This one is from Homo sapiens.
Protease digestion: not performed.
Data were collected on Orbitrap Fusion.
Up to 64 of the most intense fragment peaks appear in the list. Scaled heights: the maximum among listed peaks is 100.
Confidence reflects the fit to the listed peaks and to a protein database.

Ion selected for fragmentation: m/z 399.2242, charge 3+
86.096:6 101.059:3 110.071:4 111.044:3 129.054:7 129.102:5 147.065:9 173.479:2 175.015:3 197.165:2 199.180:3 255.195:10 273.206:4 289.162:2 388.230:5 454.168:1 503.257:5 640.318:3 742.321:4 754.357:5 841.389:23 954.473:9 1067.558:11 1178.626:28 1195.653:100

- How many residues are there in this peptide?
  The peptide is 11 residues long.

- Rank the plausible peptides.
  KLISGGHDNRV (prob. 0.99)

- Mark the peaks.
  - 1195.653: p+
- 841.389: y8+
- 1067.558: y10+
- 954.473: y9+
- 86.096: immonium L/I
- 754.357: y7+
- 388.230: y3+
- 503.257: y4+
- 110.071: immonium H
- 640.318: y5+

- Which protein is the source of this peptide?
  WD repeat-containing protein 43 (WDR43, Q15061), residues 119 to 129.